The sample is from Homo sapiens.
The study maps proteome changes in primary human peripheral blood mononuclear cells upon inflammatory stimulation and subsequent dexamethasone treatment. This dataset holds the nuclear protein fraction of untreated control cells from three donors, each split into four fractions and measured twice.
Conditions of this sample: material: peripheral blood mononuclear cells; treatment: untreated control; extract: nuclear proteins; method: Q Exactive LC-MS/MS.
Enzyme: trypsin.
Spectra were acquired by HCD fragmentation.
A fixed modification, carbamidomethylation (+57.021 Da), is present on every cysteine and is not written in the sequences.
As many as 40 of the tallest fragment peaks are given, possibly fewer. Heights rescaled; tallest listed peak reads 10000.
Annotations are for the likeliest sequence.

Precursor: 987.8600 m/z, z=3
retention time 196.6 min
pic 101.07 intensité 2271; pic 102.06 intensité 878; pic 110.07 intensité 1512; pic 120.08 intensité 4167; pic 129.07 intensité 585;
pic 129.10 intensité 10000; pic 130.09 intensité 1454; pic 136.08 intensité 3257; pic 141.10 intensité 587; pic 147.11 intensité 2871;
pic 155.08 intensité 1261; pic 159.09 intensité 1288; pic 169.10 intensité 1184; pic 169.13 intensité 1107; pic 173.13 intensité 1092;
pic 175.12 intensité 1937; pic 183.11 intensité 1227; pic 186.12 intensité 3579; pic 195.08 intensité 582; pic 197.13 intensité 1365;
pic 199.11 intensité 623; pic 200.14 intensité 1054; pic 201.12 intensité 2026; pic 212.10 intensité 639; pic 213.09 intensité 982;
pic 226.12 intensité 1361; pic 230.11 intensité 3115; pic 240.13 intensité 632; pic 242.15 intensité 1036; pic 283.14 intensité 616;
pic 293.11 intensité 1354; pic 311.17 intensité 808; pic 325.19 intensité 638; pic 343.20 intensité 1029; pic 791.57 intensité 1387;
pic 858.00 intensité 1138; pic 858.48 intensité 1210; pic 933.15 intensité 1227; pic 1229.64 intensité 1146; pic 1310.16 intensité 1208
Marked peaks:
m/z 147.11: y1
m/z 858.48: y7
m/z 1310.16: y22++
m/z 129.10: y1-H2O
m/z 130.09: y1-NH3
m/z 325.19: b3-NH3
m/z 186.12: a2
m/z 101.07: imm. Q
m/z 102.06: imm. E
m/z 136.08: imm. Y
Peptide call: NVKYELQQLEGSSDRILELDQELIK selected as M+1 (0.60) / other (0.40)
Neutral mass: 2960.558 Da (M+1 peak)